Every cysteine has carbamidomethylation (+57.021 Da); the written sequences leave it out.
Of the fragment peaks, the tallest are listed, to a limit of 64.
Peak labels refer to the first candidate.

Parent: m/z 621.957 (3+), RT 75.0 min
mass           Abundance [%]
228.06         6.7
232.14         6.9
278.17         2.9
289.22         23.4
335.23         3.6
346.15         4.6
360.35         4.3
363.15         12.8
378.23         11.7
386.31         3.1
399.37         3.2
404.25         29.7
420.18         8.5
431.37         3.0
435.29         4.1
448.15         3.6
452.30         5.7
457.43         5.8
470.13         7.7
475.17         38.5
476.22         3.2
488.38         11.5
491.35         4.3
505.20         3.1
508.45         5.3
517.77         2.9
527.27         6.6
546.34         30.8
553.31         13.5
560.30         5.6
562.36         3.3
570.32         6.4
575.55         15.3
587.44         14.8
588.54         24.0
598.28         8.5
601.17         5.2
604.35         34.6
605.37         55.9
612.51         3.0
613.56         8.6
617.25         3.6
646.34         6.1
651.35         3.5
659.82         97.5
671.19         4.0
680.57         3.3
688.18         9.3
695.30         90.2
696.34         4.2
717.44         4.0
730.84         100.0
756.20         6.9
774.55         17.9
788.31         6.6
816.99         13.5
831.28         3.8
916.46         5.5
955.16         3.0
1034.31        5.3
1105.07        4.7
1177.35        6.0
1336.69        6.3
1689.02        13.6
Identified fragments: 232.14 (y2); 289.22 (y3); 404.25 (y4); 475.17 (y5); 546.34 (y6); 617.25 (y7); 688.18 (y8); 680.57 (y17++); 278.17 (b3); 335.23 (b4); 505.20 (b6); 562.36 (b7); 517.77 (b13++); 553.31 (b14++); 659.82 (b17++); 695.30 (b18++); 730.84 (b19++); 788.31 (b20++); 816.99 (b21++); 605.37 (a8); 476.22 (y5 13C)
Likeliest peptide: GGYGGLGAGSDAAAAAAAADGGR
Certainty: 98%
Modified residues: none
Calculated mass: 1862.8507 Da
Intensity explained: 62%
Bonds covered: 13 of 22
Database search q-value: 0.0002
Protein: Major ampullate spidroin 3C variant 1 (MaSp3C1, A0A8X7BMM6)
Taxon: Trichonephila clavipes

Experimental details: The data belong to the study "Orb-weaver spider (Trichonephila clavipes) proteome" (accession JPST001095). Sample from Trichonephila clavipes. Recorded for this sample: material: dragline silk. Cleaved with trypsin. The data come from LTQ Orbitrap. The fragment scans are low resolution (about ±0.5 m/z).